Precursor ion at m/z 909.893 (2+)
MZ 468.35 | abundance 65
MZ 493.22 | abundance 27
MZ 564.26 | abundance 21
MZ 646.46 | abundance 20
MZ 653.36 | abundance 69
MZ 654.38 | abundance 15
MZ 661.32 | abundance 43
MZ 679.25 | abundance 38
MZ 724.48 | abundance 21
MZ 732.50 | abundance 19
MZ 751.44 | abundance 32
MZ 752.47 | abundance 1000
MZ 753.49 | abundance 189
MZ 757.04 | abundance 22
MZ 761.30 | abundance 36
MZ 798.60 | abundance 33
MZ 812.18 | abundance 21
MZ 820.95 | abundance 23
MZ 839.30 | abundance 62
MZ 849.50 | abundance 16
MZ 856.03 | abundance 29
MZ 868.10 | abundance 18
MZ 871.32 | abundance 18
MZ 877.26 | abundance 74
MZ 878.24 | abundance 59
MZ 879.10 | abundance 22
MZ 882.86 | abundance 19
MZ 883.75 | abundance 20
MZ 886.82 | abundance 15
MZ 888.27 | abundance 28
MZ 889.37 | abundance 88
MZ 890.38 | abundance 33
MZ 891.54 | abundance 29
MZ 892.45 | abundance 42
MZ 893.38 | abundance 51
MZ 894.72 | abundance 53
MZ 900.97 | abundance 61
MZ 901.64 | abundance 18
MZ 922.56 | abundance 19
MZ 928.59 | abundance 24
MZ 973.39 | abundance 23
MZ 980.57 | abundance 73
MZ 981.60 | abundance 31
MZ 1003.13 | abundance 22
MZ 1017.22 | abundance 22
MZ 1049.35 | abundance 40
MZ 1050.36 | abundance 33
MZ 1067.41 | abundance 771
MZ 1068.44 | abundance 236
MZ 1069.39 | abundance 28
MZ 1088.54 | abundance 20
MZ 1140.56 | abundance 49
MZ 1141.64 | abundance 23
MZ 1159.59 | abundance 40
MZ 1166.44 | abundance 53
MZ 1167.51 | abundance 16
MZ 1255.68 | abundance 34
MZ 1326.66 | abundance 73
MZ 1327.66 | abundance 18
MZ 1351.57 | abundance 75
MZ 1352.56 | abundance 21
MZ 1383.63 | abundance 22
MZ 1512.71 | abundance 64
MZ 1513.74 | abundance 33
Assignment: [+304.2071]-YGQVPMC[+57.0215]DAGEQC[+57.0215]
Confidence: 99%
Modified residues: a TMTpro tag on the N-terminus, carbamidomethylation on C7 and carbamidomethylation on C13; Calculated monoisotopic mass: 1817.7707 Da; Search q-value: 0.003; Protein match: Cocaine- and amphetamine-regulated transcript protein (Cartpt, P49192); Stretches of unproven order: G2-Q3, Q12-C13
Matched peaks: 468.35 = b1; 493.22 = y4; 564.26 = y5; 653.36 = b3; 654.38 = b3 M+1; 661.32 = y6-H2O; 679.25 = y6; 724.48 = a4; 752.47 = b4; 753.49 = b4 M+1; 839.30 = y7; 849.50 = b5; 900.97 = precursor-H2O^2; 980.57 = b6; 981.60 = b6 M+1; 1049.35 = y9-H2O; 1067.41 = y9; 1068.44 = y9 M+1; 1140.56 = b7; 1141.64 = b7 M+1; 1166.44 = y10; 1167.51 = y10 M+1; 1255.68 = b8; 1326.66 = b9; 1327.66 = b9 M+1; 1351.57 = y12; 1352.56 = y12 M+1; 1383.63 = b10; 1512.71 = b11; 1513.74 = b11 M+1

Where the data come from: Source species: Rattus norvegicus. Recorded for this sample: material: neurointermediate lobe of pituitary; strain: Sprague Dawley; fraction: 12. The peptides come from proteins digested with trypsin. For these measurements the instrument was Orbitrap Fusion Lumos and fragmentation was done by CID. Fragment m/z values are accurate only to about 0.5.